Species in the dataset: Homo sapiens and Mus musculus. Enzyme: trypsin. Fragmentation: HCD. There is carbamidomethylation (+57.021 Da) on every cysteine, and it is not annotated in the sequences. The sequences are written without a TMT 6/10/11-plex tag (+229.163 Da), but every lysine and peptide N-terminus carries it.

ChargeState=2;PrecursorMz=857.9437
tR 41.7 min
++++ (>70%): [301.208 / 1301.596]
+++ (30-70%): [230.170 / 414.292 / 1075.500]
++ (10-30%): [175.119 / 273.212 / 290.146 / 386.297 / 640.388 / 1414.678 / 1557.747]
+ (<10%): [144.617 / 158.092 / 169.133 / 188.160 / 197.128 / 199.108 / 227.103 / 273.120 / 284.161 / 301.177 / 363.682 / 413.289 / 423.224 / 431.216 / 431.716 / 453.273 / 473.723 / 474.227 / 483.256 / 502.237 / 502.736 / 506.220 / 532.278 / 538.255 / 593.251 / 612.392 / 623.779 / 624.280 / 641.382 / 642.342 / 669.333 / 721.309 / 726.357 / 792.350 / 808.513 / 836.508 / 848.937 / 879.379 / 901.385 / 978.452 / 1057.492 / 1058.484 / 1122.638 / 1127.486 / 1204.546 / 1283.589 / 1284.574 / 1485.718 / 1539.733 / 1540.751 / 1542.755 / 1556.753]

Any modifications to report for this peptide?
No reportable modification.

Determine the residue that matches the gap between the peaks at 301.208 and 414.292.
The peaks are 113.084 apart, matching leucine or isoleucine (L/I) with residue mass 113.084.

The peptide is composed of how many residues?
Residue count: 14.

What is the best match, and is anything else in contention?
ALPEPVSAQSSEDR [99%]

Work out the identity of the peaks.
mz,ion
301.208,b1
1301.596,y12
414.292,b2
1075.500,y10
230.170,whole tag
273.212,a1
386.297,a2
175.119,y1
640.388,b4
1414.678,y13
290.146,y2
879.379,y8
612.392,a4
227.103,internal PE
1283.589,y12-H2O
836.508,b6
538.255,y10 2+
848.937,p-H2O 2+
1204.546,y11
1284.574,y12-NH3
483.256,internal PVSAQ
593.251,y5
273.120,y2-NH3
792.350,y7
978.452,y9
169.133,internal PV-CO
158.092,y1-NH3
199.108,internal PE-CO
808.513,a6
1058.484,y10-NH3
1057.492,y10-H2O
423.224,internal PEPV
197.128,internal PV
284.161,internal PVS
721.309,y6
506.220,y4
1122.638,b9

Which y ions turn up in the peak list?
y1, y2, y4, y5, y6, y7, y8, y9, y10, y11, y12 and y13.

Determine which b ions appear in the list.
b1, b2, b4, b6 and b9.

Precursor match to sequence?
The deviation from the calculated m/z of 857.9441 is -0.5 ppm.